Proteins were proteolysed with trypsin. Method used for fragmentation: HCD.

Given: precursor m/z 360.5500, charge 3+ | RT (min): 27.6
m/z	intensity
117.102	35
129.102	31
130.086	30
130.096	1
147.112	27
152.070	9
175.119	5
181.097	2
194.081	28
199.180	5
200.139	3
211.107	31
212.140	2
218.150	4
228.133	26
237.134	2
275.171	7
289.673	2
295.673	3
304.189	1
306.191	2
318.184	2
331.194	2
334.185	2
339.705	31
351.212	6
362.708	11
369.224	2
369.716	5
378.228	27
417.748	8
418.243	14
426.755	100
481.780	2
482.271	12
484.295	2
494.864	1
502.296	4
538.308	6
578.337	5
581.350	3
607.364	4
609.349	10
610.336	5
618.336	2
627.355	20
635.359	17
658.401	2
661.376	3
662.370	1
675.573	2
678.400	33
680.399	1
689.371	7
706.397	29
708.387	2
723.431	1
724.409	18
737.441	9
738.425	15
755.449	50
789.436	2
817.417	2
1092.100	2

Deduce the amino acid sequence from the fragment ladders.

The precursor sits at m/z 360.5500 with charge 3+, so the neutral mass is 1078.628 Da.

y ions, from the C-terminus, starting at water plus a proton (19.018):
y1 147.112: +128.094 = K
y2 218.150: +71.038 = A
y3 275.171: +57.021 = G
y5 502.296: +227.125 = a gap (could be A + R, or L/I + N, or Q + V, in either order)
y6 658.401: +156.105 = R
y7 755.449: +97.048 = P
Delta (MH+ - last y): 324.19 = an unread stretch

Here is the b series, read from the N-terminus and starting from a proton (1.007):
b2 228.133: +227.126 = a gap (could be A + R, or L/I + N, or Q + V, in either order)
b? 578.337: +350.204 = an unread stretch

From b 228.133, y 755.449 and the neutral mass: 97.06 = P

That gives [227.126 Da]PPR[227.125 Da]GAK; these steps do not settle the rest.

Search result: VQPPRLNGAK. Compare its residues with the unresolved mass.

The gap of 227.126 is VQ, calculated 227.127.
The gap of 227.125 is LN, calculated 227.127.
The peptide's calculated mass is 1078.625 Da.

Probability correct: 90%
Annotated peaks:
mz,ion
129.102,y1-H2O+
130.086,y1-NH3+
147.112,y1+
200.139,a2+
211.107,b2-NH3+
218.150,y2+
228.133,b2+
275.171,y3+
289.673,b5++
351.212,int PPR
369.716,y7-NH3++
378.228,y7++
418.243,y8-NH3++
426.755,y8++
482.271,y9-NH3++
502.296,y5+
538.308,int PRLNG
578.337,b5+
635.359,int PPRLNG
658.401,y6+
738.425,y7-NH3+
755.449,y7+